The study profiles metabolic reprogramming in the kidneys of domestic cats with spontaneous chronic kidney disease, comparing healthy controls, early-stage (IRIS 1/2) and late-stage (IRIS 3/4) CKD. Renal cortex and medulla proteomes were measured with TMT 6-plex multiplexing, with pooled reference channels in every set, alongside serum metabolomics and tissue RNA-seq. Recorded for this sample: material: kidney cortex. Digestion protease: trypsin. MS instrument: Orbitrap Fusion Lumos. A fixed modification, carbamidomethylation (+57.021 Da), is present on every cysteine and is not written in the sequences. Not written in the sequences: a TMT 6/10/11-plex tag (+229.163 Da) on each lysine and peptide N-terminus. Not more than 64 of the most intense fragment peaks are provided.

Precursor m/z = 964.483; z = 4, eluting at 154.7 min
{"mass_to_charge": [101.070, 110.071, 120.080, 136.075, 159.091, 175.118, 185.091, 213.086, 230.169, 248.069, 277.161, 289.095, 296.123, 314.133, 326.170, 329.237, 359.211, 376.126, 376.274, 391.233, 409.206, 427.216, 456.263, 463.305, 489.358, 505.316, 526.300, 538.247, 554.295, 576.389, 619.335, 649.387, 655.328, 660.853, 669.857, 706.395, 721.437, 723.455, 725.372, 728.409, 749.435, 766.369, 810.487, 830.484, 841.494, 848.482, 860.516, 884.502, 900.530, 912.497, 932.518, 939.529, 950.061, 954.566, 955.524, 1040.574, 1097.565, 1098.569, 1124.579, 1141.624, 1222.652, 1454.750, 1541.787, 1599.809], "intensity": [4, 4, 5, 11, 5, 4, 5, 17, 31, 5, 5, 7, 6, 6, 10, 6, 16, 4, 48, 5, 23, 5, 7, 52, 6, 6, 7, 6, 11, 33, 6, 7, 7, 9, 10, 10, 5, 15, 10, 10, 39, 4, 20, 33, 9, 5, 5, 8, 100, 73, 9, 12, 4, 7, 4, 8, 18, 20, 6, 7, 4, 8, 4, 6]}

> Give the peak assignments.
101.07 (imm Q); 120.08 (imm F); 136.08 (imm Y); 159.09 (imm W); 185.09 (int SP); 213.09 (int PD); 230.17 (whole tag); 248.07 (int SC); 289.10 (int CQ); 296.12 (int PSE-H2O); 314.13 (int PSE); 326.17 (int PDL); 359.21 (b(1)); 376.13 (int SCQ); 376.27 (y(1)); 391.23 (int PPPV); 427.22 (int PDLT); 456.26 (b(2)); 463.31 (y(2)); 554.30 (int PPPVY); 576.39 (y(3)); 655.33 (int PDLTEV); 721.44 (a(5)); 723.46 (y(4)); 749.44 (b(5)); 810.49 (y(5)); 884.50 (a(6)); 912.50 (b(6)); 939.53 (y(6)); 1040.57 (y(7)); 1124.58 (b(8)); 1141.62 (y(8)); 1454.75 (y(11)); 1541.79 (y(12))

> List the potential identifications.
EPPPVYPDLTEVVSCQWSSPSETTESFISK (confidence 99%)

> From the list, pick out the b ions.
b1, b2, b5, b6 and b8.

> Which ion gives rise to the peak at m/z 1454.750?
The peak at m/z 1454.750 is assigned to y(11), which represents the last 11 residues (PSETTESFISK), charge 1+.